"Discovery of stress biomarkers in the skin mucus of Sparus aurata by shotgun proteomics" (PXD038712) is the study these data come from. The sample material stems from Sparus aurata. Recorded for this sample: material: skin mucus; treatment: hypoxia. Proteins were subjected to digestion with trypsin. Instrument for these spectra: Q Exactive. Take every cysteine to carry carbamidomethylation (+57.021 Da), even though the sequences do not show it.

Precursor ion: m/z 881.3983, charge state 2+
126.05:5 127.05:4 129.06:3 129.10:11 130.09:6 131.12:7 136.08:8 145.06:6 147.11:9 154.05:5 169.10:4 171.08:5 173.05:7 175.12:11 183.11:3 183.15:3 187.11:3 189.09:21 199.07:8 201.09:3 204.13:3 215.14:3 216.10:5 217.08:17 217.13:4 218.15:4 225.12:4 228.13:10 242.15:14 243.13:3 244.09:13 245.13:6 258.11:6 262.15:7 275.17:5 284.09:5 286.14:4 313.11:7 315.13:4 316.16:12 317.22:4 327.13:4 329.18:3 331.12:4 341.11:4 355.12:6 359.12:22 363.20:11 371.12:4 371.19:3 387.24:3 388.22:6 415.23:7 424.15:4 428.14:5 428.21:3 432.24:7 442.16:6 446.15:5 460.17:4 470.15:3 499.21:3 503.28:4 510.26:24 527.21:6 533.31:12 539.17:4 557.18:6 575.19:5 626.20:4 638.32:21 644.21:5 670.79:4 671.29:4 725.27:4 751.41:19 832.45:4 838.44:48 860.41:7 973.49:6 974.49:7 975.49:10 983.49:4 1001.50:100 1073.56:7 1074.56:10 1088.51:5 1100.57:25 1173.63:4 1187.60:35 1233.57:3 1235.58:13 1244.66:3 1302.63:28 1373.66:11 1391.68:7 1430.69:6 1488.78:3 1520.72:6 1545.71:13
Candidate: SEN(+0.98)GADSVYSLQFTSR (prob. 85%)
PTMs: deamidation on N3
Molecular formula: C74H112N20O30
Monoisotopic mass: 1760.7853 Da
Mass error: -1.9 ppm
Backbone bonds with an ion: 14 of 15
From protein: Cystatin kininogen-type domain-containing protein (kng1, A0A671TP38)
Protein positions: 72-87
Protein's organism: Sparus aurata
Neutral mass: 1760.782 Da
Order taken from the database: S1-E2
What each peak is: 129.06 (int(GA)), 136.08 (Y immonium), 145.06 (int(N(+0.98)G-CO)), 169.10 (int(SV-H2O)), 173.05 (int(N(+0.98)G)), 175.12 (y1), 187.11 (int(SV)), 189.09 (a2), 199.07 (b2-H2O), 217.08 (b2), 242.15 (int(LQ)), 244.09 (int(N(+0.98)GA)), 262.15 (y2), 329.18 (int(SLQ)), 331.12 (int(GADS)), 359.12 (int(N(+0.98)GAD)), 363.20 (y3), 371.12 (b4-H2O), 442.16 (b5-H2O), 460.17 (b5), 510.26 (y4), 557.18 (b6-H2O), 575.19 (b6), 638.32 (y5), 644.21 (b7-H2O), 751.41 (y6), 838.44 (y7), 983.49 (y8-H2O), 1001.50 (y8), 1100.57 (y9), 1187.60 (y10), 1302.63 (y11), 1373.66 (y12), 1430.69 (y13), 1545.71 (y14)